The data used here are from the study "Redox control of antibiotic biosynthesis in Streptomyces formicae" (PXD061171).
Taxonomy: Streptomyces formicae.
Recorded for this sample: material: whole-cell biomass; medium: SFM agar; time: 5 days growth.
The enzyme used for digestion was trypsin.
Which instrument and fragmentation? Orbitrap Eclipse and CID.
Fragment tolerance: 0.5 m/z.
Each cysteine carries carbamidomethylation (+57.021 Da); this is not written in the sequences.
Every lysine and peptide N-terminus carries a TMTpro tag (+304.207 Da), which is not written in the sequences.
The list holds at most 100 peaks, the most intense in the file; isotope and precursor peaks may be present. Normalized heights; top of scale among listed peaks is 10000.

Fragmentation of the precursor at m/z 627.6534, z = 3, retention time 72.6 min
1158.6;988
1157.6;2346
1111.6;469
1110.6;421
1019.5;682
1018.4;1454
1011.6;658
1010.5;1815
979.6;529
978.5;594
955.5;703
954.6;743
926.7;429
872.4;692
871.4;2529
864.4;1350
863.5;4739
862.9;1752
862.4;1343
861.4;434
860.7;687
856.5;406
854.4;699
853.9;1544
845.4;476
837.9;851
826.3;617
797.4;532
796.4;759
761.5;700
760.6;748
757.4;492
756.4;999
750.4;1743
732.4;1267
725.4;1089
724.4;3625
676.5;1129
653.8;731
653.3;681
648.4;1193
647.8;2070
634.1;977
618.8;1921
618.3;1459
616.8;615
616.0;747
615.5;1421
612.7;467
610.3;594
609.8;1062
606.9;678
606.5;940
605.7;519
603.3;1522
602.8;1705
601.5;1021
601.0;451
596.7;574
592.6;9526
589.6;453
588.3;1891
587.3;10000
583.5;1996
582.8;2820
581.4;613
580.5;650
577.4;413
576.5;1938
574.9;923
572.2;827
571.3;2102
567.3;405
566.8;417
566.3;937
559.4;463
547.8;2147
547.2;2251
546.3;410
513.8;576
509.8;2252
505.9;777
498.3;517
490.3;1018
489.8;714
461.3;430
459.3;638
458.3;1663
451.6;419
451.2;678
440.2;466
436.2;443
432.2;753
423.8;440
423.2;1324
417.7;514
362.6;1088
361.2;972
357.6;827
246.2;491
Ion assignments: y3 361.2 | y4 490.3 | y5 587.3 | y6 724.4 | y7 871.4 | y8 1018.4 | y8++ 509.8 | y9++ 566.3 | y10++ 609.8 | y11++ 653.3 | b2 461.3 | b3 576.5 | b5 750.4 | b6 863.5 | b7 1010.5 | b7++ 505.9 | b8 1157.6 | b9++ 647.8 | b13++ 853.9 | b5-H2O 732.4 | b3 iso1 577.4 | y5 iso1 588.3 | y6 iso1 725.4 | b6 iso1 864.4 | y7 iso1 872.4 | b7 iso1 1011.6 | y8 iso1 1019.5 | b8 iso1 1158.6
Likeliest peptide: GVDSSLFFHPEGER
Conf.: firm
Modified residues: only the fixed ones
Error: -0.3 ppm
Intensity explained: 42%
Bonds covered: 11 of 13
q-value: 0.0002
Protein: Transcriptional regulator WhiB (whiB, A0ABY3WJN2)
Organism: Streptomyces formicae
Measured neutral mass: 1879.938 Da